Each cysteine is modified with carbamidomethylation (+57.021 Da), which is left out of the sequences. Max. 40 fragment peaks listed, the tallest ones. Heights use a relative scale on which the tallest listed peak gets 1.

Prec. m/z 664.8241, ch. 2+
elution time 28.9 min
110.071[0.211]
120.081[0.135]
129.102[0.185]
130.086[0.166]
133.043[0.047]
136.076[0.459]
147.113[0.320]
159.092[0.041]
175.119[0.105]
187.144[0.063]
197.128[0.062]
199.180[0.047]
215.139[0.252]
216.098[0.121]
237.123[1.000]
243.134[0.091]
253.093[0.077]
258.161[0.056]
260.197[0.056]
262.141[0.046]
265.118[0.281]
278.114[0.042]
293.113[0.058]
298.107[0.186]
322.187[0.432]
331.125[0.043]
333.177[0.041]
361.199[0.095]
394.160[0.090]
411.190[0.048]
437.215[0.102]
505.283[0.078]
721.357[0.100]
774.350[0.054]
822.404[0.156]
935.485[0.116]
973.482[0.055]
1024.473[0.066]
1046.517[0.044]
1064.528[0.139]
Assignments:
147.113 → y1 +K
260.197 → y2 +L
505.283 → y4 +NM
721.357 → y6 +TD
822.404 → y7 +T
935.485 → y8 +L
1064.528 → y9 +E
265.118 → b2 +TY
394.160 → b3 +E
129.102 → y1-18
130.086 → y1-17
1046.517 → y9-18
237.123 → a2
187.144 → LT-28 internal
197.128 → LT-18 internal
215.139 → LT internal
243.134 → EL internal
293.113 → YE internal
331.125 → TDN internal
136.076 → Y immonium
Candidate: TYELTTDNMLK 0.99
Calculated monoisotopic mass: 1327.6330 Da; Error: +0.5 ppm; Cleavages seen: 7 of 10; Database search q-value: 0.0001; From protein: E3 ubiquitin-protein ligase RNF213 (RNF213, Q63HN8); Protein positions: 2392-2402; Taxon: Homo sapiens

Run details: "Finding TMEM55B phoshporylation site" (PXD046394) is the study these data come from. Organism of origin: Homo sapiens. Conditions of this sample: strain: U2OS; material: cells; genotype: TMEM55B wild type-GFP expression (adenovirus); extract: GFP pull-down, gel band, chymotrypsin digest. Acquired on Orbitrap Fusion Lumos with HCD.